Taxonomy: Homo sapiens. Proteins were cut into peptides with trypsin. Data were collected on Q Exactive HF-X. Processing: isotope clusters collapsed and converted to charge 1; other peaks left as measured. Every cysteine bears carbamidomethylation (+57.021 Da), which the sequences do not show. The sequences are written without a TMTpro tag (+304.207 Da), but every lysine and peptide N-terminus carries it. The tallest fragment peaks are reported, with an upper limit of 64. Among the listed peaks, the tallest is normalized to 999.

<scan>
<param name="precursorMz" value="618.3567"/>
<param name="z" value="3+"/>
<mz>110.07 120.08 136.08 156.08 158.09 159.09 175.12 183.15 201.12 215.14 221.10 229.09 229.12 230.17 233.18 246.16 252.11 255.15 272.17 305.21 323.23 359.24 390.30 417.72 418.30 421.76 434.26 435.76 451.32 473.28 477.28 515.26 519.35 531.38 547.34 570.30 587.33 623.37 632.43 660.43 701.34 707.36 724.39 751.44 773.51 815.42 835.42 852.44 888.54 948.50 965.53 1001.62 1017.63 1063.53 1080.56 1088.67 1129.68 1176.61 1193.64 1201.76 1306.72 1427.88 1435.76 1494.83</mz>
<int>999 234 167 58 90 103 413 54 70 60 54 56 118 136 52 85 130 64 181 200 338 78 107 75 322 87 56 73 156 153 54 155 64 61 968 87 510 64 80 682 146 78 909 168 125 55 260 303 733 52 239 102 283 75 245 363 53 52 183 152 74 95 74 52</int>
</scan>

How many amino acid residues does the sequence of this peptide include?
Length: 13 residues.

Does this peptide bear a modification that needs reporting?
None to report.

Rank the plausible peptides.
LEILDLQHNNLAR, 99%

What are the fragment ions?
Imm-H at 110.07, y1-NH3 at 158.09, y1 at 175.12, internal LD-CO at 201.12, internal NN at 229.09, internal LD at 229.12, y2 at 246.16, internal HN at 252.11, whole tag at 305.21, y3 at 359.24, a1 at 390.30, b1 at 418.30, y4 at 473.28, a2 at 519.35, b2 at 547.34, y5-NH3 at 570.30, y5 at 587.33, a3 at 632.43, b3 at 660.43, y6-NH3 at 707.36, y6 at 724.39, b4 at 773.51, y7-NH3 at 835.42, y7 at 852.44, b5 at 888.54, y8-NH3 at 948.50, y8 at 965.53, b6 at 1001.62, y9-NH3 at 1063.53, y9 at 1080.56, b7 at 1129.68, y10-NH3 at 1176.61, y10 at 1193.64, y11 at 1306.72, y12 at 1435.76, b10 at 1494.83